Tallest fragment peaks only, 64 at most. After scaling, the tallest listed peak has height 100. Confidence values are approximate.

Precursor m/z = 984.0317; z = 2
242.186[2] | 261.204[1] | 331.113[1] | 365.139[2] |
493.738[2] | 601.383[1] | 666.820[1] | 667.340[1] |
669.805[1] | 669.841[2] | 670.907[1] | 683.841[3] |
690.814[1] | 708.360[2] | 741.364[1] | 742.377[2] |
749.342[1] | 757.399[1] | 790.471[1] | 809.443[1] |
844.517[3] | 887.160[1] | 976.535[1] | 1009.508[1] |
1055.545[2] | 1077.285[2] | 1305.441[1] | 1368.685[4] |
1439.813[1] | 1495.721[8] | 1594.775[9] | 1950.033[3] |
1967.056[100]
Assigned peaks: 242.186 (y2-H2O) | 365.139 (b3) | 601.383 (y5) | 670.907 (y11(2+)) | 683.841 (b11(2+)) | 1009.508 (b8) | 1495.721 (b12) | 1594.775 (b13) | 1967.056 (p)
Sequence: YSNFDILRDELEVILK - 0.90
Modified residues: none
Molecular formula: C90H143N21O28
Theoretical neutral mass: 1966.0411 Da
Matched intensity: 76%
From protein: Neprilysin (Mme, Q61391)
Species: Mus musculus
Residues whose order the peaks leave open: Y1-N3, F4-D5, I6-R8, D9-L11, I14-K16

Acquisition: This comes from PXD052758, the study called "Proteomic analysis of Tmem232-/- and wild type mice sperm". In terms of species, the sample is from Mus musculus. Recorded for this sample: material: sperm from caudal epididymis; time: 8 weeks old; multiplexed genotypes: Tmem232 knockout and wild type. Cleaved with trypsin. Data were collected on timsTOF Pro. Fragments with a clear isotope pattern were recalculated as singly charged ions.